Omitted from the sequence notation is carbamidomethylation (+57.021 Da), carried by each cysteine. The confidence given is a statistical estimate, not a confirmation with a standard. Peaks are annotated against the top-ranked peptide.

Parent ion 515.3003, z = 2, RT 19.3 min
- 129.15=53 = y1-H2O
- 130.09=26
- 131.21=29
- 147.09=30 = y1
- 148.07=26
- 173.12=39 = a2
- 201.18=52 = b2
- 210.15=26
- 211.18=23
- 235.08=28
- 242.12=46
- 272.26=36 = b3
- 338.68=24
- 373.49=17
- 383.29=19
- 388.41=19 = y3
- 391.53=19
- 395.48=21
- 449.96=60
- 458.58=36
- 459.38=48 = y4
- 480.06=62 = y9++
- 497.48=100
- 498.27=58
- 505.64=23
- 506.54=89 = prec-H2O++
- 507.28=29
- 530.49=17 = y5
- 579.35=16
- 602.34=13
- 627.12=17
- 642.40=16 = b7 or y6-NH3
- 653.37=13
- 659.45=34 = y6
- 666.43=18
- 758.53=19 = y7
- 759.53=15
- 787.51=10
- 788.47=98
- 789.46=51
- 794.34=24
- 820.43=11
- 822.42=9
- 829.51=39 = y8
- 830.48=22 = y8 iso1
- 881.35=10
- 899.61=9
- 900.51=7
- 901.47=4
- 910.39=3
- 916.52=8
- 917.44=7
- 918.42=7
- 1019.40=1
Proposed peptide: AEAVEAALKK 0.99
Precursor mass error: -0.5 ppm
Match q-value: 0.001
Residues the ladder does not order: L8-K9

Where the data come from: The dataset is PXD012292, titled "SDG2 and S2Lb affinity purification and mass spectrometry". Sample source (organism): Arabidopsis thaliana. The sample: material: seedlings; time: 10 days old. Protease for the digest: trypsin. Instrument: Orbitrap Fusion. Expect fragment mass errors of up to 0.5 m/z.